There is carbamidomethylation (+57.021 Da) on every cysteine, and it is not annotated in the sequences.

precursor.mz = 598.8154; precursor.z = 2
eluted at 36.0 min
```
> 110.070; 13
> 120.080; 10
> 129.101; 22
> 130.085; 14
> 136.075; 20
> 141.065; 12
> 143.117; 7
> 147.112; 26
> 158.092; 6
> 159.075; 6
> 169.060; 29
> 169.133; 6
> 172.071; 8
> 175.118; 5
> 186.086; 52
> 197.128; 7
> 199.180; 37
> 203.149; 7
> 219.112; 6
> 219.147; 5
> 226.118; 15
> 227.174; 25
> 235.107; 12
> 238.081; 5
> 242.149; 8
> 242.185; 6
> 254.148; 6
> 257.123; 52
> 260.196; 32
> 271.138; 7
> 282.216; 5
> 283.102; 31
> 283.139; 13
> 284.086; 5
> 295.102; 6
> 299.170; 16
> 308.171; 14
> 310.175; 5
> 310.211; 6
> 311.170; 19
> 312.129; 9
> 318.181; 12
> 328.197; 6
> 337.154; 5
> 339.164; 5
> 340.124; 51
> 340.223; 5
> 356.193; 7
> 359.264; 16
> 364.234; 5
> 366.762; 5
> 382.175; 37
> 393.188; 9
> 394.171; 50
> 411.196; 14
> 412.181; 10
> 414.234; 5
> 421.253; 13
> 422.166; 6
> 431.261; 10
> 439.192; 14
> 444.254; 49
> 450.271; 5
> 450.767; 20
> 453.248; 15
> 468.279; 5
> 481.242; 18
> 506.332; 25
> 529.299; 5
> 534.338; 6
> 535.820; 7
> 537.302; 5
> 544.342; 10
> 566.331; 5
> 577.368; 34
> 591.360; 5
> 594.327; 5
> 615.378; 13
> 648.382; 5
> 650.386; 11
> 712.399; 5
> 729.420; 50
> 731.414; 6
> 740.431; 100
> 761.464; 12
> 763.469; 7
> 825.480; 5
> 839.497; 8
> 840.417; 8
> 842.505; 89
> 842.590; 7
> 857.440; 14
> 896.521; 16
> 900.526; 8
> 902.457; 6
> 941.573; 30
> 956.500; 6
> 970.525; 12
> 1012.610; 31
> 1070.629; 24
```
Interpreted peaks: y1 +K at 147.112 | y2 +L at 260.196 | y3 +V at 359.264 | y4 +F at 506.332 | y5 +A at 577.368 | y6 +Y at 740.431 | y7 +V at 839.497 | y8 +G at 896.521 | y1-H2O at 129.101 | y1-NH3 at 130.085 | y2-H2O at 242.185 | b2-H2O at 169.060 | b3-H2O at 283.102 | b3-NH3 at 284.086 | b4-H2O at 340.124 | b5-H2O at 439.192 | a2 at 159.075 | int NGV at 271.138 | int AFV at 318.181 | int YAF at 382.175 | int AFVL at 431.261 | int VYAF at 481.242 | Imm-F at 120.080 | Imm-Y at 136.075
Sequence: EGNGVYAFVLK - 0.99
Modifications: none; Precursor error: -6.2 ppm; Share of listed intensity explained: 35%; Cleavages seen: 8 of 10; Observed mass: 1195.616 Da; Order taken from the database: E1-N3

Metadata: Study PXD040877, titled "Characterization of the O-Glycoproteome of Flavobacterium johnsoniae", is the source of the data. The sample derives from Flavobacterium johnsoniae UW101. Experimental condition: strain: UW101; material: soluble fraction; extract: SDS-PAGE gel bands, trypsin digest. The proteins underwent trypsin digestion. The data come from Orbitrap Fusion Lumos.